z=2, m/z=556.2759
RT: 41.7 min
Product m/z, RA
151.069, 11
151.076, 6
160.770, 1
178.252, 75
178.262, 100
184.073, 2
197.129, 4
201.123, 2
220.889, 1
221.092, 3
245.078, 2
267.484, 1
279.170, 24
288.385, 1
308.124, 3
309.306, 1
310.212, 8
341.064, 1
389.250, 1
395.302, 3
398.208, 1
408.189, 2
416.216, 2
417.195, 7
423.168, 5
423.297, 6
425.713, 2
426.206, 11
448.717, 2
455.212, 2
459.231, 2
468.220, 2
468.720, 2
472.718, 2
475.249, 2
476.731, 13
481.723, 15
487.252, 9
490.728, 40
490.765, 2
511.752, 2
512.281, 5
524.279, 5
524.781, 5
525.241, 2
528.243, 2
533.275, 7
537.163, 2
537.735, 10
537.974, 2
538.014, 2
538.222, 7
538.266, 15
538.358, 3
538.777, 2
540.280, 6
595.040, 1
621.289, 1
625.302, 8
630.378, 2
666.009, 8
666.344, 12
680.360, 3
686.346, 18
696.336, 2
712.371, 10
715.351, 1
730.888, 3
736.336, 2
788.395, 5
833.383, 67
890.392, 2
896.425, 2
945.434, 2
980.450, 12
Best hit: KGTEAAGAM[Oxidation]FL 99%
Modifications: oxidation on M9
Monoisotopic mass: 1110.5379 Da
Cleavages seen: 5 of 10
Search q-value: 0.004
Protein: Alpha-1-antitrypsin (SERPINA1, P01009)
Location: 367-377
Observed mass: 1110.537 Da
Matched peaks: b9 (833.383) | b10 2+ (490.728) | y2 (279.170) | b8 (686.346) | b10-H2O 2+ (481.723) | b10 (980.450) | y3 (426.206) | b5 (487.252) | y6 (625.302) | b9 2+ (417.195) | b6-H2O (540.280) | int GAM[Oxidation]F (423.168) | prec-CH4SO 2+ isotope (524.781) | prec-CH4SO 2+ (524.279) | y7 (696.336) | b9-H2O 2+ (408.189) | b4 (416.216) | b4-H2O (398.208)

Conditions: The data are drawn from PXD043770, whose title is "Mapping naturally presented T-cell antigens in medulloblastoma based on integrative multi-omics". The sample derives from Homo sapiens. Digestion: none; peptides measured without protease treatment. Setup: Orbitrap Fusion Lumos, CID.